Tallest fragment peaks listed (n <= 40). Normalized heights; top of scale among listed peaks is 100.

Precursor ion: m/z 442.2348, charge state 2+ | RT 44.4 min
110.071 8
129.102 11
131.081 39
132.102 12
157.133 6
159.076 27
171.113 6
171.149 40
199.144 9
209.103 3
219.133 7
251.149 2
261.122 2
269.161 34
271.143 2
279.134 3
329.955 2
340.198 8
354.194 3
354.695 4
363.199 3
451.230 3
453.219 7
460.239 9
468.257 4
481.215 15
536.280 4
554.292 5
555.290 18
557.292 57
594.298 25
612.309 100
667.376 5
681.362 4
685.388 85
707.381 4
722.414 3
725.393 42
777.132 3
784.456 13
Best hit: SALGSQAHL
Confidence: 0.99
Could also be: -
Mods: none
Precursor error: -1.0 ppm
Explained intensity: 53%
Organism: Homo sapiens
Fragment assignments: y1 +L (132.102); y2 +H (269.161); y3 +A (340.198); y4 +Q (468.257); y5 +S (555.290); y6 +G (612.309); y7 +L (725.393); y7^2 (363.199); b2 +SA (159.076); y2-H2O (251.149); y4-NH3 (451.230); y6-H2O (594.298); y7-H2O (707.381); y7-H2O^2 (354.194); a2 (131.081); int LG (171.113); int AH (209.103); Imm-H (110.071)

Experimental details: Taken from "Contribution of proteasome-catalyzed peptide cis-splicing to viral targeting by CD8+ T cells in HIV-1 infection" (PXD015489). Material from Homo sapiens was analysed. The study asks whether proteasome-catalyzed peptide cis-splicing generates HLA class I-bound HIV-1 epitopes on infected cells. HLA-I peptides were immunoprecipitated from HIV-1-infected and uninfected human cell lines (C8166 T cells and CD4.221 single HLA allele transfectants) and sequenced de novo by LC-MS/MS to find spliced viral peptides. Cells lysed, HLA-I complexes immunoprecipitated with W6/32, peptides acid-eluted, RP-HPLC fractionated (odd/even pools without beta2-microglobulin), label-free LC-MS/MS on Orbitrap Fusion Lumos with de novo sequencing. Experimental condition: strain: CD4.221 HLA-C*03:03 transfectant; material: B cell line cells; treatment: HIV-1 NL4-3 infection; extract: HLA class I-bound peptides (W6/32 immunoprecipitation). No protease step here; the peptides were measured undigested. The instrument used was Orbitrap Fusion Lumos.